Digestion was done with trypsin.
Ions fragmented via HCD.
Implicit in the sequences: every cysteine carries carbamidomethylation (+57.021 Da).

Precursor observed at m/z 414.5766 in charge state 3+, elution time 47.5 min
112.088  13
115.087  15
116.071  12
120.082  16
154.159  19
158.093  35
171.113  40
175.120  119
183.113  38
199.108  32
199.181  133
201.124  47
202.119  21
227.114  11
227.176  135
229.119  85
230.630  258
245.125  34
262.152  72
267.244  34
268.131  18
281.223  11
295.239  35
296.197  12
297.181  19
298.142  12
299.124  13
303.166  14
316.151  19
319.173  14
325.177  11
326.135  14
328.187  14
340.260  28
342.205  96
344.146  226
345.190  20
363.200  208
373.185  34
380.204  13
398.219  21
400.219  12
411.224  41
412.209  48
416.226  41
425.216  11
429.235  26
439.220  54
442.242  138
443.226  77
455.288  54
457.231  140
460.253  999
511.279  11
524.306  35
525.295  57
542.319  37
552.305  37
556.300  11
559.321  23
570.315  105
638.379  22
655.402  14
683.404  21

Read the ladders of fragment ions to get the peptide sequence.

Precursor neutral mass is 1240.708 Da (m/z 414.5766, charge state 3+).

Take water plus a proton (19.018) as the start and read the y series from the C-terminus:
y1 175.120: +156.102 = R
y2 262.152: +87.032 = S
y3 363.200: +101.048 = T
y4 460.253: +97.053 = P
y5 559.321: +99.068 = V
Subtract the last y ion from the whole peptide (MH+): 682.39 = residues not identified by this step

b ladder (N-terminus first), start = proton (1.007):
b2 227.176: +226.169 = a gap consistent with L/I + L/I
b3 340.260: +113.084 = L/I
b4 455.288: +115.028 = D
b5 570.315: +115.027 = D
b6 683.404: +113.089 = L/I

The steps fix [226.169]LDDLVPTSR, where a mass stands for residues that they leave open. L stands for leucine or isoleucine, which have the same mass.

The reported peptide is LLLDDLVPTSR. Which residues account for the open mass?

The gap of 226.169 is LL, calculated 226.168.
Total: 1240.703 Da calculated, 1240.708 Da from the precursor.

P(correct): 99%
Fragment assignments: 460.253 [y4] | 230.630 [y4++] | 344.146 [internal LDD] | 363.200 [y3] | 457.231 [internal LLDD] | 442.242 [y4-H2O] | 227.176 [b2] | 199.181 [a2] | 175.120 [y1] | 570.315 [b5] | 342.205 [internal LLD] | 229.119 [internal LD] | 443.226 [y4-NH3] | 262.152 [y2] | 455.288 [b4] | 201.124 [internal LD-CO] | 171.113 [internal PT-CO] | 542.319 [a5] | 552.305 [b5-H2O] | 158.093 [y1-NH3] | 245.125 [y2-NH3] | 199.108 [internal PT] | 340.260 [b3] | 559.321 [y5] | 683.404 [b6] | 345.190 [y3-H2O] | 655.402 [a6] | 328.187 [internal DLV] | 112.088 [immonium R-NH3] | 556.300 [y10-NH3++]